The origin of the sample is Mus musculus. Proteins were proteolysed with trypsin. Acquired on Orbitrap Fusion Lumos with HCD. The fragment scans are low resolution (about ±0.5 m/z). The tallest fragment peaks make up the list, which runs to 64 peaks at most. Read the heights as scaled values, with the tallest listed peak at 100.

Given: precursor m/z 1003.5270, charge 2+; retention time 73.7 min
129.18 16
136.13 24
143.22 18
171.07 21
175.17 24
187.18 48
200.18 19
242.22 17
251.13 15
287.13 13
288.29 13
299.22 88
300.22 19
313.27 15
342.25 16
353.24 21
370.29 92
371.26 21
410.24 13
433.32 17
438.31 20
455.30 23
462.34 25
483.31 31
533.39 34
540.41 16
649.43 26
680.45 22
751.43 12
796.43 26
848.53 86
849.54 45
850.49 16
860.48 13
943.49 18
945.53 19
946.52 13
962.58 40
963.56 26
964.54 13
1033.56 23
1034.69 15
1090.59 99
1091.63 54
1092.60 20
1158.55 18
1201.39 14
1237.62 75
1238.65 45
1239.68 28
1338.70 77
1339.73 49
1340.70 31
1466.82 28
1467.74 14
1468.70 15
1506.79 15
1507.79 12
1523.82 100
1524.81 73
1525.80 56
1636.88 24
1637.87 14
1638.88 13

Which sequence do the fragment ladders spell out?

The precursor ion at m/z 1003.5270 carries charge 2+, so its neutral mass is 2005.039 Da.

y-ion series, C-terminus onward, starting at 19.018 (water plus a proton):
y1 175.17: +156.15 = R
y2 288.29: +113.12 = L/I
y4 462.34: +174.05 = possibly A + C, or S + S (order not shown)
y5 533.39: +71.05 = A
y6 680.45: +147.06 = F
y8 848.53: +168.08 = possibly A + P (order not shown)
y9 962.58: +114.05 = N
y10 1033.56: +70.98 = A
y11 1090.59: +57.03 = G
y12 1237.62: +147.03 = F
y13 1338.70: +101.08 = T
y14 1466.82: +128.12 = K/Q
y15 1523.82: +57.00 = G
y16 1636.88: +113.06 = L/I
The last y ion falls 369.17 short of MH+, which corresponds to a stretch of undetermined residues

Take a proton (1.007) as the start and read the b series from the N-terminus:
b2 171.07: +170.06 = possibly A + V, or G + L/I (order not shown)
b3 299.22: +128.15 = K/Q
b4 370.29: +71.07 = A
b5 483.31: +113.02 = L/I
b6 540.41: +57.10 = G
b? 1158.55: +618.14 = a stretch of undetermined residues

That gives {170.06}(K/Q)ALG(K/Q)TFGAN{168.08}FA{174.05}LR; these steps do not settle the rest. Read L as L or I.

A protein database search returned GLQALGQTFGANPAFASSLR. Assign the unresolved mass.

170.06 = GL (calculated 170.106)
168.08 = PA (calculated 168.090)
174.05 = SS (calculated 174.064)
Peptide mass: 2005.038 Da (calculated).

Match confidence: 99%
Assignments:
175.17 → y1
288.29 → y2
462.34 → y4
533.39 → y5
680.45 → y6
848.53 → y8
962.58 → y9
1033.56 → y10
1090.59 → y11
1237.62 → y12
1338.70 → y13
1466.82 → y14
1523.82 → y15
1636.88 → y16
171.07 → b2
299.22 → b3
370.29 → b4
483.31 → b5
540.41 → b6
1158.55 → b12
1506.79 → y15-NH3
353.24 → b4-NH3
143.22 → a2
342.25 → a4
455.30 → a5
751.43 → y7 or b8-H2O
945.53 → y9-NH3 or a10
371.26 → b4 iso1
849.54 → y8 iso1
963.56 → y9 iso1
1034.69 → y10 iso1
1091.63 → y11 iso1
1238.65 → y12 iso1
1339.73 → y13 iso1
1467.74 → y14 iso1
1507.79 → y15-NH3 iso1
1524.81 → y15 iso1
1637.87 → y16 iso1